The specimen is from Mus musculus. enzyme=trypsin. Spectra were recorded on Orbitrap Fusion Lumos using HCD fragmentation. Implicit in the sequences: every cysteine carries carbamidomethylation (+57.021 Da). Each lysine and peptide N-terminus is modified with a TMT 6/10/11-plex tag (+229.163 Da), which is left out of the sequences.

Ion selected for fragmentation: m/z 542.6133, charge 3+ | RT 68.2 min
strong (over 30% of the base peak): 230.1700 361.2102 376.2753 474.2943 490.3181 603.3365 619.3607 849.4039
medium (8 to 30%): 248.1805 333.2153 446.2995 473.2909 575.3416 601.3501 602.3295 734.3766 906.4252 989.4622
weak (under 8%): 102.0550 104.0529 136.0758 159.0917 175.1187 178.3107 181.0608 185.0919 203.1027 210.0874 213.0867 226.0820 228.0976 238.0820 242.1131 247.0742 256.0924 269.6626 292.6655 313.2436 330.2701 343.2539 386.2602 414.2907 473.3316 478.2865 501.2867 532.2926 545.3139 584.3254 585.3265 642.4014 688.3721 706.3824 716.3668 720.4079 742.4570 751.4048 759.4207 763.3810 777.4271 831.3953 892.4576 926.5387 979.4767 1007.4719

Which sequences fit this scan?
MIEMDGTENK
Probability: 0.99
Alternative assignments: none close

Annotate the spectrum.
b3 (603.3365), y2 (490.3181), cleaved tag (230.1700), y1 (376.2753), b2 (474.2943), b5 (849.4039), b1 (361.2102), y3 (619.3607), b6 (906.4252), b4 (734.3766), y2-NH3 (473.2909), y3-H2O (601.3501), a3 (575.3416), b7-H2O (989.4622), y3-NH3 (602.3295), a2 (446.2995), a1 (333.2153), MD internal (247.0742), y5 (777.4271), b4-H2O (716.3668), a4 (706.3824), y5-H2O (759.4207), a7 (979.4767), y4 (720.4079), imm. E (102.0550), b3-H2O (585.3265), b7 (1007.4719), imm. M (104.0529), y6 (892.4576), b5-H2O (831.3953)

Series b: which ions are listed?
b1, b2, b3, b4, b5, b6 and b7.

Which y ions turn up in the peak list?
y1, y2, y3, y4, y5 and y6.